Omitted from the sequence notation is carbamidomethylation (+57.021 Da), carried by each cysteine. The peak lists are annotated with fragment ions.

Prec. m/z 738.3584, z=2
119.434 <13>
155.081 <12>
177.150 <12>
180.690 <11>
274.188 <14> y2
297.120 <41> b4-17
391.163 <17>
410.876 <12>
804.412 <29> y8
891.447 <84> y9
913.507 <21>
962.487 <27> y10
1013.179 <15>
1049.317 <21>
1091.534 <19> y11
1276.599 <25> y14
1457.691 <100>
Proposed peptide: QAGGAEASAAASTEVR (fairly high, 90%)
Modifications: none
Calculated mass: 1474.7012 Da
Precursor error: +0.7 ppm
Explained intensity: 50%
Bond coverage: 6 of 15
Neutral mass: 1474.702 Da
Residues whose order the peaks leave open: Q1-A2, G3-A5, A9-E14, V15-R16

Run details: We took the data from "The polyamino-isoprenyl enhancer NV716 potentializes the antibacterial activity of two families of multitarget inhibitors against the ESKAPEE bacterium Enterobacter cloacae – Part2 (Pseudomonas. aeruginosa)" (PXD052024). Material from Pseudomonas aeruginosa BWHPSA046 was analysed. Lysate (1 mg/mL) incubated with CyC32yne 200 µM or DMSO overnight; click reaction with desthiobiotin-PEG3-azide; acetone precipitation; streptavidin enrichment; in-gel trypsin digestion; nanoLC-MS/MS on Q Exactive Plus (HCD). Sample conditions: strain: PAO1; material: total cell lysate; extract: streptavidin enrichment of desthiobiotin-clicked proteins. Digestion protease: trypsin. Note that the instrument was Q Exactive Plus. These are deconvoluted peaks, so an ion of higher charge, the precursor included, can appear at its 1+ m/z.